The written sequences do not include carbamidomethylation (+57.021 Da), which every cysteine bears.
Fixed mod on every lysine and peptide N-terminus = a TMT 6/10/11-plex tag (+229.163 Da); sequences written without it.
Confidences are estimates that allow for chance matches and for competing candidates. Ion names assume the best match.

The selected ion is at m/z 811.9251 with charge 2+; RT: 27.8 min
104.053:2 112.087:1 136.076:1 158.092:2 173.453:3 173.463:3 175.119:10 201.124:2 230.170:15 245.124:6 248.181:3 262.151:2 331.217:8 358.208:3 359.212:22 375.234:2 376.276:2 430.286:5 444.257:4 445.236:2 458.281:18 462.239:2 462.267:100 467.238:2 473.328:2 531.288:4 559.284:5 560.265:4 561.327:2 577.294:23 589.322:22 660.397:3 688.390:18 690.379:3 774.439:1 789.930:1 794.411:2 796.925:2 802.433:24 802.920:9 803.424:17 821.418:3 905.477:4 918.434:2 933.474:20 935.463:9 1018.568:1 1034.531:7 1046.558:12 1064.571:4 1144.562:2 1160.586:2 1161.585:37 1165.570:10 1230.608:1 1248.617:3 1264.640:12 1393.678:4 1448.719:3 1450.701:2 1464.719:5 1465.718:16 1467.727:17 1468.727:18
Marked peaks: 175.119 -> y1+ +R, 262.151 -> y2+ +S, 375.234 -> y3+ +L, 462.267 -> y4+ +S, 577.294 -> y5+ +N[+0.9840], 690.379 -> y6+ +L, 821.418 -> y7+ +M, 935.463 -> y8+ +N, 1034.531 -> y9+ +V, 1165.570 -> y10+ +M, 1264.640 -> y11+ +V, 359.212 -> b1+ +E, 458.281 -> b2+ +V, 589.322 -> b3+ +M, 688.390 -> b4+ +V, 802.433 -> b5+ +N, 933.474 -> b6+ +M, 1046.558 -> b7+ +L, 1161.585 -> b8+ +N[+0.9840], 1248.617 -> b9+ +S, 158.092 -> y1-NH3+, 245.124 -> y2-NH3+, 358.208 -> y3-NH3+, 444.257 -> y4-H2O+, 445.236 -> y4-NH3+, 559.284 -> y5-H2O+, 560.265 -> y5-NH3+, 918.434 -> y8-NH3+, 1144.562 -> b8-NH3+, 1230.608 -> b9-H2O+, 331.217 -> a1+, 430.286 -> a2+, 561.327 -> a3+, 660.397 -> a4+, 774.439 -> a5+, 905.477 -> a6+, 1018.568 -> a7+, 802.920 -> p-H2O++, 201.124 -> int. SL, 104.053 -> M immonium, 112.087 -> R-NH3 immonium, 230.170 -> whole tag, 803.424 -> p-H2O++ M+1
Top candidate: EVMVNMLN[+0.9840]SLSR
Chance of being right: 99%
Chemical formula: C65[13C]4H120N17[15N]O22S2; Monoisotopic mass: 1621.8371 Da; Error: -0.9 ppm; Share of listed intensity explained: 83%; Measured neutral mass: 1621.836 Da; Order taken from the database: none

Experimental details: Source organism: Homo sapiens. Sample conditions: material: sperm from semen; clinical group: normal. Peptides were generated by digestion with trypsin. These are HCD spectra acquired on Orbitrap Fusion.